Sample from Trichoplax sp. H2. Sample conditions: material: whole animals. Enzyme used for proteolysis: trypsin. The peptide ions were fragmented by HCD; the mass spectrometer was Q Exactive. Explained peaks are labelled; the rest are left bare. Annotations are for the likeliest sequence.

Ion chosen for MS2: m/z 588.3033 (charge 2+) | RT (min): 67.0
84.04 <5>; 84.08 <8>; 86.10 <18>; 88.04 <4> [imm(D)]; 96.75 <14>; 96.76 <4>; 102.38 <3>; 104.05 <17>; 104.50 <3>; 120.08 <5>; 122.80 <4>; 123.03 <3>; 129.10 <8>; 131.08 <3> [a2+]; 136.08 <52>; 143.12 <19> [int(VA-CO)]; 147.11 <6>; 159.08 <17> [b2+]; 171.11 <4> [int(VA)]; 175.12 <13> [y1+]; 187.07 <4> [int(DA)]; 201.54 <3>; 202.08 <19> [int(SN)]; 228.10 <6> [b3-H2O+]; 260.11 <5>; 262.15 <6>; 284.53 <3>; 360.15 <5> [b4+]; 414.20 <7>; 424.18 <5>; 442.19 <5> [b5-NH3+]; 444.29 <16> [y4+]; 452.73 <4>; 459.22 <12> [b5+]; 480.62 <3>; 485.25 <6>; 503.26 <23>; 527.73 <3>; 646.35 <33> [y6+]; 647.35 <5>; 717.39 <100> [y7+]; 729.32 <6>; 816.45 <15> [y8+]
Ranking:
- ASSNVASDAVVR	99%
Mods: none
Theoretical neutral mass: 1174.5942 Da
Error: -1.8 ppm
Intensity explained: 55%
Measured neutral mass: 1174.592 Da
Stretches of unproven order: A1-S2, S3-N4, S7-D8, A9-V11